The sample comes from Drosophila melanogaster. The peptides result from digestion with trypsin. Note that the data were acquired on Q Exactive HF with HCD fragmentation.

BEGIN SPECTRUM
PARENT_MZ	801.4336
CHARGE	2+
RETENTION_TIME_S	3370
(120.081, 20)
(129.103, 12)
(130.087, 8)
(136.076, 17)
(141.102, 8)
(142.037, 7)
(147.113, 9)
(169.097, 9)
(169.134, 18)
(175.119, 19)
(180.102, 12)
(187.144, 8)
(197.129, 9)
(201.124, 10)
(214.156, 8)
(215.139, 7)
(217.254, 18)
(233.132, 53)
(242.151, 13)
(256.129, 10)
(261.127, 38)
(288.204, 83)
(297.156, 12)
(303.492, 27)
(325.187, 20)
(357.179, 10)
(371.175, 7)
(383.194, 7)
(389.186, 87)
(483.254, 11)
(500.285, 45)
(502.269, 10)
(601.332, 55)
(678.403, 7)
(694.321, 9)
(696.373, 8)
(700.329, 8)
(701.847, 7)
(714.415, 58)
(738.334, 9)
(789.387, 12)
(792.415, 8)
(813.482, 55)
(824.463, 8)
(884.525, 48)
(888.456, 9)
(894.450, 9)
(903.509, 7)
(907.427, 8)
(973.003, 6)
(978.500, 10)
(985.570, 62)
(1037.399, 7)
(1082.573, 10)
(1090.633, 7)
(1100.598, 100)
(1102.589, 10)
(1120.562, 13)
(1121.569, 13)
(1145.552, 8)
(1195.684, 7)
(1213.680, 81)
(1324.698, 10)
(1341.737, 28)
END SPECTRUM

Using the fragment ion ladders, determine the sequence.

The precursor's neutral mass is 1600.853 Da, given m/z 801.4336 and charge 2+.

The y ladder begins at 19.018 (water plus a proton) and is read from the C-terminus:
y1 175.119: +156.101 = R
y2 288.204: +113.085 = L/I
y4 500.285: +212.081 = a gap (could be D + P, in either order)
y5 601.332: +101.047 = T
y6 714.415: +113.083 = L/I
y7 813.482: +99.067 = V
y8 884.525: +71.043 = A
y9 985.570: +101.045 = T
y10 1100.598: +115.028 = D
y11 1213.680: +113.082 = L/I
y12 1341.737: +128.057 = Q
Going from the last y ion to the whole peptide (MH+): 260.12 = a gap (could be L/I + M(+15.99), or P + Y, in either order)

We read the b series from the N-terminus, starting from a proton (1.007):
b2 261.127: +260.120 = a gap (could be L/I + M(+15.99), or P + Y, in either order)
b3 389.186: +128.059 = Q
b4 502.269: +113.083 = L/I
b 789.387: +287.118 = a gap (could be T + W, in either order)
b 888.456: +99.069 = V
b 1102.589: +214.133 = a gap (could be L/I + T, in either order)

Result: <gap 260.120>QLDTAVLT<gap 212.081>LR, incomplete where a mass is shown. Each L may be isoleucine.

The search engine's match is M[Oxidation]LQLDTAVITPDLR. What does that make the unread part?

M[Oxidation]L weighs 260.119, for the gap of 260.120.
PD weighs 212.080, for the gap of 212.081.
Peptide mass: 1600.849 Da (calculated).

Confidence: confident, 99%
Assigned peaks: y1+ (175.119) | internal IT-CO (187.144) | b2-CH4SO+ (197.129) | internal LQ-CO (214.156) | internal IT (215.139) | a2+ (233.132) | internal LQ (242.151) | b2+ (261.127) | y2+ (288.204) | b3-CH4SO+ (325.187) | internal QLD (357.179) | b3-H2O+ (371.175) | b3+ (389.186) | y4-NH3+ (483.254) | y4+ (500.285) | b4+ (502.269) | y5+ (601.332) | b6-H2O+ (700.329) | y6+ (714.415) | b7+ (789.387) | y7+ (813.482) | y8+ (884.525) | b8+ (888.456) | y9+ (985.570) | y10+ (1100.598) | b10+ (1102.589) | y11+ (1213.680) | y12+ (1341.737)